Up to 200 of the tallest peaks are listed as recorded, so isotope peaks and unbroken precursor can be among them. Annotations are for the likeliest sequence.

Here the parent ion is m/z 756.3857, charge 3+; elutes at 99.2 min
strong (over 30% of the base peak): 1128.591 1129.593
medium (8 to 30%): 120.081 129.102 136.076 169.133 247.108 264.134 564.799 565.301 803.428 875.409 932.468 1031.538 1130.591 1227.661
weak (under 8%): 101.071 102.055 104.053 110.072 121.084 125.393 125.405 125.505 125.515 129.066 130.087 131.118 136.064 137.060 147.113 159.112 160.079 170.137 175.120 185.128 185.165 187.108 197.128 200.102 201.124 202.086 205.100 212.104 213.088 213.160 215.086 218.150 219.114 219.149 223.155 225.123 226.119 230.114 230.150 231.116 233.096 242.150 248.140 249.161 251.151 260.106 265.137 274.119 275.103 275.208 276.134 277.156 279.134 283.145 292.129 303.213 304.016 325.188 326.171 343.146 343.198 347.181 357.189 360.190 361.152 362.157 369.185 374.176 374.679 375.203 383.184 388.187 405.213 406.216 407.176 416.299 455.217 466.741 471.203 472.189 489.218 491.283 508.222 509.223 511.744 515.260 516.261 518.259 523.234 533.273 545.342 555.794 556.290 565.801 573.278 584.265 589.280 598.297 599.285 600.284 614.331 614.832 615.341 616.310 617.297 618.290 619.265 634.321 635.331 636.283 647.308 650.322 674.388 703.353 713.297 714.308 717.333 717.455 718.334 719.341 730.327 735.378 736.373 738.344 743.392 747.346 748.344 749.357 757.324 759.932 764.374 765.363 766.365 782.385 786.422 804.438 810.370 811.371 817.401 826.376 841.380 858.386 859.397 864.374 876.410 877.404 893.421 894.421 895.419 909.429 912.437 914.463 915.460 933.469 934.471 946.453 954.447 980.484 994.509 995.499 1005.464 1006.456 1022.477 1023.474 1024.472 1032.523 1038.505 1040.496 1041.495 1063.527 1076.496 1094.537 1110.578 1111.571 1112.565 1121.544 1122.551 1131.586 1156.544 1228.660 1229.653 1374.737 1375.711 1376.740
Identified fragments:
  101.071 a_1
  102.055 Imm-E
  104.053 Imm-M
  120.081 Imm-F
  121.084 Imm-F iso1
  136.076 Imm-Y
  169.133 internal VP-CO
  170.137 internal VP-CO iso1
  175.120 y_1
  197.128 internal VP
  205.100 internal TM-CO
  212.104 internal QT-H2O
  215.086 internal TM-H2O
  230.114 internal QT
  233.096 internal TM
  242.150 internal LQ
  248.140 internal QF-CO
  249.161 internal YL-CO
  260.106 internal MQ
  264.134 a_2
  265.137 a_2 iso1
  274.119 b_2-H2O
  275.103 b_2-NH3
  276.134 internal QF
  277.156 internal YL
  292.129 b_2
  303.213 y_2
  325.188 internal LQT-H2O
  326.171 internal PVE
  343.146 internal QTM-H2O
  343.198 internal LQT
  361.152 internal QTM
  362.157 internal QTM iso1
  375.203 internal QFV
  388.187 b_3-NH3
  405.213 b_3
  406.216 b_3 iso1
  407.176 internal MQF
  416.299 y_3
  455.217 internal PVEE
  466.741 y_7 2+
  508.222 internal TMQF
  509.223 internal TMQF iso1
  515.260 b_4-H2O
  533.273 b_4
  545.342 y_4
  555.794 y_9-H2O 2+
  564.799 y_9 2+
  565.301 y_9 2+ iso1
  565.801 y_9 2+ iso2
  614.331 y_10 2+
  614.832 y_10 2+ iso1
  616.310 b_5-H2O
  617.297 b_5-NH3
  634.321 b_5
  674.388 y_5
  713.297 internal PVEEEE
  743.392 y_12-NH3 2+
  747.346 b_6-H2O
  748.344 b_6-H2O iso1
  765.363 b_6
  766.365 b_6 iso1
  803.428 y_6
  804.438 y_6 iso1
  875.409 b_7-H2O
  876.410 b_7-H2O iso1
  893.421 b_7
  894.421 b_7 iso1
  895.419 b_7 iso2
  914.463 y_7-H2O
  915.460 y_7-H2O iso1
  932.468 y_7
  933.469 y_7 iso1
  934.471 y_7 iso2
  1022.477 b_8-H2O
  1023.474 b_8-H2O iso1
  1024.472 b_8-H2O iso2
  1031.538 y_8
  1038.505 b_17-NH3 2+
  1040.496 b_8
  1041.495 b_8 iso1
  1110.578 y_9-H2O
  1111.571 y_9-NH3
  1112.565 y_9-NH3 iso1
  1121.544 b_9-H2O
  1122.551 b_9-H2O iso1
  1128.591 y_9
  1129.593 y_9 iso1
  1130.591 y_9 iso2
  1131.586 y_9 iso3
  1227.661 y_10
  1228.660 y_10 iso1
  1374.737 y_11
Candidates:
- QYLQTMQFVPVEEEEIKR 99%
Error: +2.2 ppm
Bonds covered: 16 of 17
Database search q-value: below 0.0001
From protein: histidine kinase (HCBAA847_1256, A0AAI8QH78)
Position in protein: 68-85
Protein's organism: Helicobacter cinaedi
Measured neutral mass: 2266.135 Da

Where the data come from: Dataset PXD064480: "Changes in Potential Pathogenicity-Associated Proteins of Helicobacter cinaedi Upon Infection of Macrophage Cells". The biological material was derived from Helicobacter cinaedi CCUG 18818 = ATCC BAA-847. Recorded for this sample: strain: ATCC BAA-847. enzyme=trypsin. Instrument: Q Exactive HF.